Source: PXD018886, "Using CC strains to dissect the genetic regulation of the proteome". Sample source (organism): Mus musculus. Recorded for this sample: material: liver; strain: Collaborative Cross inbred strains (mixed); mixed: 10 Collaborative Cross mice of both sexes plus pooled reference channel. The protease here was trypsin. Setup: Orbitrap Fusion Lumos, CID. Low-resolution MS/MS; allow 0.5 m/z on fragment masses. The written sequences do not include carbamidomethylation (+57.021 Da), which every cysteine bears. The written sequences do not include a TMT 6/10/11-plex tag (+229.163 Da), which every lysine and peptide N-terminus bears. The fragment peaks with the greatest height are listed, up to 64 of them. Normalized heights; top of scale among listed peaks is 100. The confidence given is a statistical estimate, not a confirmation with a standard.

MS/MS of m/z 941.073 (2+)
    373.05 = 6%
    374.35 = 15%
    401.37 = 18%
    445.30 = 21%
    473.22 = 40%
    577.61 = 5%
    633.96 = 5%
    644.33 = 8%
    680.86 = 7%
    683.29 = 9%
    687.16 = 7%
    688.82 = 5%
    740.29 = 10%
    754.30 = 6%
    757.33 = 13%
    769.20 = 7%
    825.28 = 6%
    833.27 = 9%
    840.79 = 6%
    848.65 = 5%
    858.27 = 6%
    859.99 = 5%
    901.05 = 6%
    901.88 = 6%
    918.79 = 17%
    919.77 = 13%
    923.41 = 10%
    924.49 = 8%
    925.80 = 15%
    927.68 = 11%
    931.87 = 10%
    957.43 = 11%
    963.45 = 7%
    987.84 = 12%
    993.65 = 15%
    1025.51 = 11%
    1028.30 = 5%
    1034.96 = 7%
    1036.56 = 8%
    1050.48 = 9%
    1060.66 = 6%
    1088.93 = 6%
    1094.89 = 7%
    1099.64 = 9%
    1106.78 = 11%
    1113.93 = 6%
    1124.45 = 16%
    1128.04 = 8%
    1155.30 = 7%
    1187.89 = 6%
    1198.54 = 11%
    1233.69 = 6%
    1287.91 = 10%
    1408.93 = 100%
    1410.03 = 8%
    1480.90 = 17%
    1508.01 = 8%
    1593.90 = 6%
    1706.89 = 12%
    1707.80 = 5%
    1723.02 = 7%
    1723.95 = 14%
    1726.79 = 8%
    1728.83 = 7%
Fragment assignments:
ion	m/z
y3 +LLR	401.37
y5 +QD	644.33
y6 +L	757.33
y8 +TV	957.43
y11 +GLA	1198.54
y13 +PL	1408.93
y14 +V	1508.01
y14²⁺	754.30
b2 +GS	374.35
b3 +V	473.22
b5 +PL	683.29
b6 +G	740.29
b9 +LAT	1025.51
b10 +V	1124.45
b13 +LQD	1480.90
b14 +L	1593.90
b15 +L	1706.89
a3	445.30
prec-H2O²⁺	931.87
y13 isotope	1410.03
b15 isotope	1707.80
First choice: GSVPLGLATVLQDLLR (0.99)
Mods: only the fixed ones
From protein: Charged multivesicular body protein 7 (Chmp7, Q8R1T1)
Position in protein: 85-100
Species: Mus musculus
Residues whose order the peaks leave open: G1-S2, P4-L5, L7-A8, Q12-D13